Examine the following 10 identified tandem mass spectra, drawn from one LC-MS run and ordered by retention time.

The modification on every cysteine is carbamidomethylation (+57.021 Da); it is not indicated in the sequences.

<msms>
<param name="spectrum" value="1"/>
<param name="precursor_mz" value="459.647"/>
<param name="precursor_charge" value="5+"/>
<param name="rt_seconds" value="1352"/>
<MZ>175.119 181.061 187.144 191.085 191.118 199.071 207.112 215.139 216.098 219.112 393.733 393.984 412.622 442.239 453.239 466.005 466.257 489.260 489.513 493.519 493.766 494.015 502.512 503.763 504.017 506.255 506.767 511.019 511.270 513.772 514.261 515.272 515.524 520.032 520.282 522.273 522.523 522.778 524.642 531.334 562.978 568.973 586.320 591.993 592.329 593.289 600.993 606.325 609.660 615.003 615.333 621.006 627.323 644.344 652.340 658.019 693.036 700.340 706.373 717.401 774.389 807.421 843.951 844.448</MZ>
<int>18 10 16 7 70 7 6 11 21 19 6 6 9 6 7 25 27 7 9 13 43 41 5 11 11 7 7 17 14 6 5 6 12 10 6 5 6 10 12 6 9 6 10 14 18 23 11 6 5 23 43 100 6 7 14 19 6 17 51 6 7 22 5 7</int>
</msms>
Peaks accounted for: 175.119 y1; 191.118 a2; 219.112 b2; 524.642 y13+++; 562.978 y14+++; 586.320 y10-H2O++; 591.993 y15+++; 592.329 y15+++ iso1; 621.006 y16+++
Peptide call: AFSQSSDLIRHQRTHAAGRR [90%]
Molecular formula: C95H156N38O29
Share of listed intensity explained: 28%
Protein's organism: Homo sapiens

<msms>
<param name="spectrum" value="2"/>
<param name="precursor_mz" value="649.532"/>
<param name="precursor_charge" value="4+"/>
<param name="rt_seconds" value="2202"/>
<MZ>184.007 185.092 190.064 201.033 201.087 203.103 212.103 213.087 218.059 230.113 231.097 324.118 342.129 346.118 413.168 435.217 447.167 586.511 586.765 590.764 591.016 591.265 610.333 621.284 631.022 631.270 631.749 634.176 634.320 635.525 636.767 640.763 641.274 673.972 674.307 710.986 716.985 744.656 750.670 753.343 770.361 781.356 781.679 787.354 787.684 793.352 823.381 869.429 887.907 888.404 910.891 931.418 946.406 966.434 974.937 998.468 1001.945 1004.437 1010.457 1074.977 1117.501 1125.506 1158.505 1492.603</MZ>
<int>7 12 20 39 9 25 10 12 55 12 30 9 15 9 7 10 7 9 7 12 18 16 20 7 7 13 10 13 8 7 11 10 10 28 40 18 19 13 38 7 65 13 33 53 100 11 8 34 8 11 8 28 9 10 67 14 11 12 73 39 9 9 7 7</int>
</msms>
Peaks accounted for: 190.064 a2; 201.087 int. EA; 203.103 int. TE-CO; 212.103 int. QT-H2O; 213.087 int. TE-H2O; 218.059 b2; 230.113 int. QT; 231.097 int. TE; 346.118 b3; 435.217 y7++; 447.167 b4; 610.333 y5; 621.284 y15+++; 673.972 y17+++; 674.307 y17+++ iso1; 716.985 y18+++; 750.670 y19+++; 753.343 y6-NH3; 770.361 y6; 793.352 y20+++; 823.381 y13++; 869.429 y7; 887.907 y14++; 888.404 y14++ iso1; 931.418 y15++; 966.434 y16-NH3++; 974.937 y16++; 998.468 y8; 1001.945 y17-NH3++; 1010.457 y17++; 1074.977 y18++; 1125.506 y19++; 1158.505 y9
Peptide call: GCQTEASSERPFSCEVCGRSYK [99%]
Molecular formula: C104H163N33O39S3
Share of listed intensity explained: 59%
Protein's organism: Homo sapiens

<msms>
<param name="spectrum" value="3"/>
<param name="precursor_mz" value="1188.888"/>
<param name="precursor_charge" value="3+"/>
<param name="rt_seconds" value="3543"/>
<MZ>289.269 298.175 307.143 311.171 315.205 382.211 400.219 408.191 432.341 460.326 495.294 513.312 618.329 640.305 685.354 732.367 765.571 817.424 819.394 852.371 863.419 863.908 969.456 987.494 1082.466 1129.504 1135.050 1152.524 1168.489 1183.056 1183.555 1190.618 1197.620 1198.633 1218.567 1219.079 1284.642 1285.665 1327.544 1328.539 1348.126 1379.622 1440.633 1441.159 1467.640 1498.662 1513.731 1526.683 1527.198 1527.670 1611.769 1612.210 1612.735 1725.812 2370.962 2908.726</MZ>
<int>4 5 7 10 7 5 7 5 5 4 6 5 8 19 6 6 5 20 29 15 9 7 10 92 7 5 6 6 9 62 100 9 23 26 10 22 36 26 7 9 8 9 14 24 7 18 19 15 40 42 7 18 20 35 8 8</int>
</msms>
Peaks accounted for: 298.175 int. SPL; 307.143 y2; 382.211 b5-H2O; 400.219 b5; 408.191 y3; 495.294 b6-H2O; 513.312 b6; 618.329 y5; 640.305 int. PPSRSD; 685.354 b8; 732.367 y7; 819.394 y8; 863.419 y18++; 987.494 y10; 1129.504 b12; 1183.056 y24++; 1183.555 y24++ iso1; 1197.620 y12; 1198.633 y12 iso1; 1218.567 y25++; 1219.079 y25++ iso1; 1284.642 y13; 1440.633 y29++; 1513.731 y16; 1526.683 y31++; 1725.812 y18
Peptide call: ASALGLGDGEEEAPPSRSDPDGGDSPLPASGGPLTCK [90%]
Molecular formula: C147H234N42O59S
Share of listed intensity explained: 61%
Protein's organism: Homo sapiens

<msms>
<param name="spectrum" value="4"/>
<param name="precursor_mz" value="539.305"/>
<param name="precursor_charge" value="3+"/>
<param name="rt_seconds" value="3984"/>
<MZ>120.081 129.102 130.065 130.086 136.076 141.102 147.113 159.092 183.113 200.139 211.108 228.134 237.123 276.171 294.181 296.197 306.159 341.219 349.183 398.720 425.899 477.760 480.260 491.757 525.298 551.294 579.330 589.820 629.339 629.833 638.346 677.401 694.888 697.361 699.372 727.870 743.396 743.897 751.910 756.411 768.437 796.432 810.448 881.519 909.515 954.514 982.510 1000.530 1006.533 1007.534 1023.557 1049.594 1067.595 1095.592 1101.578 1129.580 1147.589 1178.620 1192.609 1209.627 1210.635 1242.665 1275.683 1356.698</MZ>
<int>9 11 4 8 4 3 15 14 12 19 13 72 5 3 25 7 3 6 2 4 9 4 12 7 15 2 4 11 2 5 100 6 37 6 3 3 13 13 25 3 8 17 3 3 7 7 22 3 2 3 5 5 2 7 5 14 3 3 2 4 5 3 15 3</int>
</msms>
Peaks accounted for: 120.081 imm. F; 129.102 y1-H2O; 130.086 y1-NH3; 147.113 y1; 159.092 imm. W; 200.139 a2; 211.108 b2-NH3; 228.134 b2; 276.171 y2-H2O; 294.181 y2; 341.219 b3; 425.899 y10+++; 480.260 y3; 525.298 y8++; 579.330 y4; 589.820 y9++; 629.339 y10-H2O++; 629.833 y10-NH3++; 638.346 y10++; 694.888 y11++; 697.361 int. PESRVQ; 743.396 y12-NH3++; 743.897 y12-NH3++ iso1; 751.910 y12++; 810.448 b7; 881.519 a8; 909.515 b8; 1049.594 y8; 1275.683 y10
Peptide call: INLPESRVQVWFK [99%]
Molecular formula: C76H118N20O19
Share of listed intensity explained: 72%

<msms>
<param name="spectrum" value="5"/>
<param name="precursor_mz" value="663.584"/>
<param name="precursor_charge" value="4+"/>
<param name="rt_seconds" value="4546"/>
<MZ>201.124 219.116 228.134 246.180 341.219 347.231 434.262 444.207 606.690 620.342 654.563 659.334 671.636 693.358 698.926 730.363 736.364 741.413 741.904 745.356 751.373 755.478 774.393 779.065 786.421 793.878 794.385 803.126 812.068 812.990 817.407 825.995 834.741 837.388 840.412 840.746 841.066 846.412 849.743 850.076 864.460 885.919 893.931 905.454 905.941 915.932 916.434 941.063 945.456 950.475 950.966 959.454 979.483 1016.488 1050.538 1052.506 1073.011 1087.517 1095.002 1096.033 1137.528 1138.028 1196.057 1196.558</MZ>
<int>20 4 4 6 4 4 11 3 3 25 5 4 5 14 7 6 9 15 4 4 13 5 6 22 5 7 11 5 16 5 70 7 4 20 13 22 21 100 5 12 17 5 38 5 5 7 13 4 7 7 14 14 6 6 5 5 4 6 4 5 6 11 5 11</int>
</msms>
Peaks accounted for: 201.124 b2; 246.180 y2; 347.231 y3; 434.262 y4; 444.207 b4; 620.342 y5; 693.358 y18+++; 736.364 y19+++; 751.373 y6; 779.065 y20+++; 817.407 y21+++; 846.412 y22+++; 864.460 y7; 893.931 b16++; 950.475 b17++; 979.483 y8; 1050.538 y9
Peptide call: LSDQELRQSAARNMADLMWSTVK at M+1 [90%]
Molecular formula: C111H184N34O37S2
Share of listed intensity explained: 50%
Protein's organism: Homo sapiens

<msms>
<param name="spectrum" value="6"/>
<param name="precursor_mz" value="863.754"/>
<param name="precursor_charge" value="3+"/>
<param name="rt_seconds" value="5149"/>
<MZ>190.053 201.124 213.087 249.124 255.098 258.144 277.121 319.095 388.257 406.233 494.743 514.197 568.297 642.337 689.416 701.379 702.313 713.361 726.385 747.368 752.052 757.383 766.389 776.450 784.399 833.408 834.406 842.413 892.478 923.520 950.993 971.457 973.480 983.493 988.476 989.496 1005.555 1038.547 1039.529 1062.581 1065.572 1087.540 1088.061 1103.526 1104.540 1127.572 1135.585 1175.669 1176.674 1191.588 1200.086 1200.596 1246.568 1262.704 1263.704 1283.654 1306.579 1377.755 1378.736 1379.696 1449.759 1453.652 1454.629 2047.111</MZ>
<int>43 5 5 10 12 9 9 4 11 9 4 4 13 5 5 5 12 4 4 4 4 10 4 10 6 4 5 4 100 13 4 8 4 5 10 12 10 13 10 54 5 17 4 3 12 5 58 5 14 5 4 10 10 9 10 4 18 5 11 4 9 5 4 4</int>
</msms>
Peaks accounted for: 258.144 y2-NH3; 388.257 y3; 568.297 y10++; 689.416 y6; 747.368 y13-NH3++; 757.383 y20+++; 776.450 y7; 842.413 prec-CH4SO+++; 923.520 y8; 950.993 y16++; 1038.547 y9; 1135.585 y10; 1191.588 y21-NH3++; 1200.086 y21++; 1200.596 y21++ iso1; 1454.629 b12
Peptide call: [Carbamyl]-M[Oxidation]EPGTNSFRVEFPDFSSTILQK [90%]
Molecular formula: C114H173N29O38S
Share of listed intensity explained: 25%
Protein's organism: Homo sapiens

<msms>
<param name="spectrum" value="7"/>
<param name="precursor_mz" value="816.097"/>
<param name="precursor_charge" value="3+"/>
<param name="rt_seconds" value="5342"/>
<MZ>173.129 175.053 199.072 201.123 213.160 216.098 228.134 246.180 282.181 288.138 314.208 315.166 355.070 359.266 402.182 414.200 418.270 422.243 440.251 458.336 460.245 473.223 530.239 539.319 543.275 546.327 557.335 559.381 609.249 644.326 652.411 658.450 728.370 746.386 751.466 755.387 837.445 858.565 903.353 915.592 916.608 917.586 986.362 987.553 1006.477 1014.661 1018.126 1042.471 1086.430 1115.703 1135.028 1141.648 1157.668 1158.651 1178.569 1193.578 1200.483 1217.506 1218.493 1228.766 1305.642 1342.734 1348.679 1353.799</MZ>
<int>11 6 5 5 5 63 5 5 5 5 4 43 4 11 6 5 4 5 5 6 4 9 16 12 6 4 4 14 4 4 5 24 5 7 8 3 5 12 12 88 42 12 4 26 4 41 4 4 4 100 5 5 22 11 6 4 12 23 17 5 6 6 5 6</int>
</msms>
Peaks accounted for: 173.129 int. TV-CO; 199.072 b2-NH3; 201.123 int. TV; 213.160 int. VL; 216.098 b2; 228.134 int. QV; 246.180 y2; 314.208 int. ITV; 315.166 b3; 359.266 y3; 458.336 y4; 543.275 b5; 559.381 y5; 658.450 y6; 858.565 y8; 915.592 y9; 1014.661 y10; 1086.430 b10-NH3; 1115.703 y11; 1200.483 b11-NH3; 1217.506 b11; 1228.766 y12
Peptide call: SQVLDDEDSNNITVGSLVTVLVK at M+1 [90%]
Molecular formula: C104H177N27O40
Share of listed intensity explained: 59%
Protein's organism: Homo sapiens

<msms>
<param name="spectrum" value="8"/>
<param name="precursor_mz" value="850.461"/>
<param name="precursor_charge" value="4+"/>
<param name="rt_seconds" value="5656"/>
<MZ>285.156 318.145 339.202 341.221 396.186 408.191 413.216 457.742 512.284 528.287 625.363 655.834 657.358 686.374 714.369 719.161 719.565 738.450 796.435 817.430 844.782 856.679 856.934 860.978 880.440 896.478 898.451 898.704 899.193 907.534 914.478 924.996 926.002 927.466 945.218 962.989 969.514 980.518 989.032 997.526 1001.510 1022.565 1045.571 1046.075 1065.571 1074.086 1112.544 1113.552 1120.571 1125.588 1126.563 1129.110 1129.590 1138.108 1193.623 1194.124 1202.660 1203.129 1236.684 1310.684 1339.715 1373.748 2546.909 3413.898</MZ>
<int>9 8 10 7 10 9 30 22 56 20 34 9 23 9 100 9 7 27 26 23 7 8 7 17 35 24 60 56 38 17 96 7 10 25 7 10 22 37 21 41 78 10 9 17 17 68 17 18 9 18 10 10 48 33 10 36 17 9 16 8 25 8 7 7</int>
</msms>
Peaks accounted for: 413.216 int. VQQG; 860.978 y14++; 880.440 b8-NH3; 907.534 y7; 924.996 y15++; 980.518 y16-NH3++; 989.032 y16++; 1022.565 y8; 1045.571 y17++; 1046.075 y17++ iso1; 1065.571 y18-NH3++; 1074.086 y18++; 1129.110 y19-H2O++; 1129.590 y19-NH3++; 1138.108 y19++; 1193.623 y20-NH3++; 1236.684 y10; 1373.748 y11
Peptide call: [Acetyl]-LGRASWPSVQQGLQQSFLHTLDSYRILQK [90%]
Molecular formula: C153H240N44O44
Share of listed intensity explained: 27%
Protein's organism: Homo sapiens

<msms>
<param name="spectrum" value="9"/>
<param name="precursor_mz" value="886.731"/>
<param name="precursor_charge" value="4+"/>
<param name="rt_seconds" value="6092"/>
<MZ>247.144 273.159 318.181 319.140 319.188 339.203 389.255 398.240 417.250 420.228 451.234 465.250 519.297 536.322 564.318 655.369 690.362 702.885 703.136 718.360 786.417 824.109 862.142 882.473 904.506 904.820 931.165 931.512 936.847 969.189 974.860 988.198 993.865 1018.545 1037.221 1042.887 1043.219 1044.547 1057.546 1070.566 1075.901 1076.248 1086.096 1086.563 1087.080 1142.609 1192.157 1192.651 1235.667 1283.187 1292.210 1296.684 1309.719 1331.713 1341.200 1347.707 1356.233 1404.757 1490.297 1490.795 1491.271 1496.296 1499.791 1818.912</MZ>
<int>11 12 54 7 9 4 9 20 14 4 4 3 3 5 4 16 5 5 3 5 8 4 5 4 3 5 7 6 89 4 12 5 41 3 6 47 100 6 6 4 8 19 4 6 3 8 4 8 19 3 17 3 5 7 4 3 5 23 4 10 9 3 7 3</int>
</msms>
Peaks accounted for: 247.144 int. FV; 273.159 y5-H2O++; 318.181 b3; 319.140 int. FGN; 339.203 int. PQL; 389.255 a4; 417.250 b4; 451.234 int. FVFG; 536.322 a5; 564.318 b5; 655.369 y11++; 718.360 b7-NH3; 786.417 y13++; 824.109 y22+++; 904.506 y24+++; 936.847 y25+++; 974.860 y26+++; 993.865 y27+++; 1042.887 y28+++; 1043.219 y28+++ iso1; 1075.901 y29+++; 1142.609 y20++; 1192.157 y21++; 1192.651 y21++ iso1; 1235.667 y22++; 1283.187 y23-H2O++; 1292.210 y23++; 1309.719 y11; 1347.707 y24-NH3++; 1356.233 y24++; 1404.757 y25++; 1490.297 y27++; 1490.795 b27++
Peptide call: GIFVFGNPQLSVIALGSRDFDIYRLSNLMTAK at M+1 [90%]
Molecular formula: C162H256N42O45S
Share of listed intensity explained: 76%
Protein's organism: Homo sapiens

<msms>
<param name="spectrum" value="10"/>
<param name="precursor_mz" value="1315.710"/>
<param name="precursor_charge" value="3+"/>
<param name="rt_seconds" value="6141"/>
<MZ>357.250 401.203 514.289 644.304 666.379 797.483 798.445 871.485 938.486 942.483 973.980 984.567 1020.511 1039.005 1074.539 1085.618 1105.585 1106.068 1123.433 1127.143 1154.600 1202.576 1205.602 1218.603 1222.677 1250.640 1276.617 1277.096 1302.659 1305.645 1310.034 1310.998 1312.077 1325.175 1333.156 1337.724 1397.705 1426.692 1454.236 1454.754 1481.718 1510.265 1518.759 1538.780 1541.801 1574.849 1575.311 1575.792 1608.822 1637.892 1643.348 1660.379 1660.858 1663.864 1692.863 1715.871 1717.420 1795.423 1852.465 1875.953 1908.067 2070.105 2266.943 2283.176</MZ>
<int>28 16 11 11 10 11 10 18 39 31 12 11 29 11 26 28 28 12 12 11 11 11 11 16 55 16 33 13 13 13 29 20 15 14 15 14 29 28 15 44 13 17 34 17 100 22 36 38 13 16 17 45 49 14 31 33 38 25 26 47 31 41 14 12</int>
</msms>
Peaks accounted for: 357.250 y3; 401.203 int. SLEA; 514.289 b5; 666.379 b7-H2O; 797.483 b8; 871.485 y8; 938.486 y17++; 984.567 y9; 1085.618 y10; 1154.600 y21++; 1222.677 y11; 1310.034 prec-NH3+++; 1454.236 y26++; 1574.849 y28++; 1637.892 b15; 1875.953 y17; 2070.105 b19
Peptide call: ISLEALGILQSFIHDVGLYPDQEAIHTLSAQLDLPK [90%]
Molecular formula: C180H286N44O55
Share of listed intensity explained: 27%
Protein's organism: Homo sapiens

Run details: Taxon: Homo sapiens. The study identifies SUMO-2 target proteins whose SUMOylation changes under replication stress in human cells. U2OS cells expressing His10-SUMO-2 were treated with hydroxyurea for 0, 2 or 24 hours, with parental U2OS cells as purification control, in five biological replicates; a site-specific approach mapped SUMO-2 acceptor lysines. Experimental condition: strain: U2OS; treatment: hydroxyurea; time: 2 h; extract: His10-SUMO-2 conjugate purification (denaturing). Digestion enzyme: trypsin. The experiment used HCD for fragmentation.